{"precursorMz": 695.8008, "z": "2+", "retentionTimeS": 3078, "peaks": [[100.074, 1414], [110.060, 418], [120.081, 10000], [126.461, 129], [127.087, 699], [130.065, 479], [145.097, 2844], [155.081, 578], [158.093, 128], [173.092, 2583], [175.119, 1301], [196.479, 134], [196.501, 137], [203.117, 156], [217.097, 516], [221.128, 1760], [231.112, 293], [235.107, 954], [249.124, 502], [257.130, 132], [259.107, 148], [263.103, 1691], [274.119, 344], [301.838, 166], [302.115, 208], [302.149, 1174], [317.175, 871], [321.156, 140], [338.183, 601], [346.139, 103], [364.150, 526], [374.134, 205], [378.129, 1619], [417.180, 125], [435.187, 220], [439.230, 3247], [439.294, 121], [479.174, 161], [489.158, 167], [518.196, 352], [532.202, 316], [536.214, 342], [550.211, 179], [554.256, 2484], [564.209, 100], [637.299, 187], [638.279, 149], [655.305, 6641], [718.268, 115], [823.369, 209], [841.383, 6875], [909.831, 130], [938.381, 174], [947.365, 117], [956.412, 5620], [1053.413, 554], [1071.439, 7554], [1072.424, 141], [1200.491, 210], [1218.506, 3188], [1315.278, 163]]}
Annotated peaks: [(175.12, "y(1)+ +R"), (338.18, "y(2)+ +Y"), (439.23, "y(3)+ +T"), (554.26, "y(4)+ +D"), (655.31, "y(5)+ +T"), (841.38, "y(6)+ +W"), (956.41, "y(7)+ +D"), (1071.44, "y(8)+ +D"), (1218.51, "y(9)+ +F"), (173.09, "b(2)+ +AT"), (435.19, "b(4)+ +FD"), (550.21, "b(5)+ +D"), (1053.41, "b(9)+"), (158.09, "y(1)-NH3+"), (321.16, "y(2)-NH3+"), (637.30, "y(5)-H2O+"), (638.28, "y(5)-NH3+"), (823.37, "y(6)-H2O+"), (1200.49, "y(9)-H2O+"), (155.08, "b(2)-H2O+"), (302.15, "b(3)-H2O+"), (417.18, "b(4)-H2O+"), (532.20, "b(5)-H2O+"), (145.10, "a(2)+"), (221.13, "internal-TF-CO"), (231.11, "internal-TF-H2O"), (235.11, "internal-FD-CO"), (249.12, "internal-TF"), (263.10, "internal-FD"), (274.12, "internal-DW-CO"), (302.12, "internal-DW"), (346.14, "internal-TFD-H2O"), (364.15, "internal-TFD"), (378.13, "internal-FDD"), (479.17, "internal-TFDD"), (564.21, "internal-FDDW"), (120.08, "imm. F")]
Best candidate: ATFDDWTDTYR (confidence 0.99)
Modified residues: none
Calculated monoisotopic mass: 1389.5837 Da
Error: +2.4 ppm
Bond coverage: 9 of 10
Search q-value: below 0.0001
Protein match: Uncharacterized protein (SMACR_06851, A0A8S8ZPC3)
Position in protein: 201-211
Organism: Sordaria macrospora
Peptide ends: one end was not made by the enzyme

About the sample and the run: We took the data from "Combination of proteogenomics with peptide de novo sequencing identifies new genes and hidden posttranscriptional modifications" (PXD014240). Sample origin: Sordaria macrospora. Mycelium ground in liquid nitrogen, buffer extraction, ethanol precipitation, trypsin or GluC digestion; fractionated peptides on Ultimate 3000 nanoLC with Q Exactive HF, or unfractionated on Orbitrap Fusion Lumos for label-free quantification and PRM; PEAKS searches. The sample: strain: R19027 (wild type); genotype: wild type; genome: PRJNA391581; material: mycelium; time: 7 days; medium: BMM liquid medium; method: trypsin digestion, pH 8. Protease used: trypsin.